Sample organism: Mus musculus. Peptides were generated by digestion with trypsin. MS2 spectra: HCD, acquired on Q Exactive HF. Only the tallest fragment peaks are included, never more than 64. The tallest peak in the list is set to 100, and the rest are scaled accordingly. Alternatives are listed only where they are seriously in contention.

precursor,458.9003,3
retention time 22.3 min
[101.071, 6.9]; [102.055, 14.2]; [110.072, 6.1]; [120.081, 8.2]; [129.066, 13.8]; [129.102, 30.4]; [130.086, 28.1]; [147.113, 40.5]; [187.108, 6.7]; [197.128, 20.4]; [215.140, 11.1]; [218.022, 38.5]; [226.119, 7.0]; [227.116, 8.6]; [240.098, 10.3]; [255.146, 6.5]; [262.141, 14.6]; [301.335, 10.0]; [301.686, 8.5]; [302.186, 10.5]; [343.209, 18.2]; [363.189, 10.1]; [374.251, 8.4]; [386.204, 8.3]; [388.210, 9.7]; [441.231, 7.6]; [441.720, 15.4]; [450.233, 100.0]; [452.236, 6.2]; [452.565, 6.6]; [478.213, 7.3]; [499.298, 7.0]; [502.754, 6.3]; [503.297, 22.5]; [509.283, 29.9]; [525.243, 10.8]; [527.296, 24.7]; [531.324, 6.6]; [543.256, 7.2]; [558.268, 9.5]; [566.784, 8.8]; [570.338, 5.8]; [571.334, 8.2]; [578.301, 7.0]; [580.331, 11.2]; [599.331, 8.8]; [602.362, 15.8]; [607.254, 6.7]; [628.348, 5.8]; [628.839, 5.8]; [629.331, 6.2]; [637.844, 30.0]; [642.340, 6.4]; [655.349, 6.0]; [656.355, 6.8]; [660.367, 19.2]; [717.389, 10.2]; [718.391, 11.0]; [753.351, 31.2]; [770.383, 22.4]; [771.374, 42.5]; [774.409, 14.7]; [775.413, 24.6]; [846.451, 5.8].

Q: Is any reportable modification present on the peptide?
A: Negative.

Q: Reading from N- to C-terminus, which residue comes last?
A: Lysine [K].

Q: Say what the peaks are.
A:
- 147.113: y1 +K
- 262.141: y2 +D
- 363.189: y3 +T
- 478.213: y4 +D
- 607.254: y5 +E
- 502.754: y8^2 +RLQ
- 566.784: y9^2 +Q
- 527.296: b4
- 129.102: y1-18
- 130.086: y1-17
- 558.268: y9-17^2
- 509.283: b4-18
- 255.146: b4-18^2
- 102.055: a1
- 215.140: a2
- 499.298: a4
- 101.071: Imm-Q

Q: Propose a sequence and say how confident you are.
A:
1) EIQRLQEDTDK: confident, 99%
Looks chimeric with: SRVPSAGDVERAK, 3+, precursor 457.92. Ions: b3 343.209, y3 374.251, y4 503.297, y5 602.362, b7 655.349, y6 717.389, b8 770.383, y7 774.409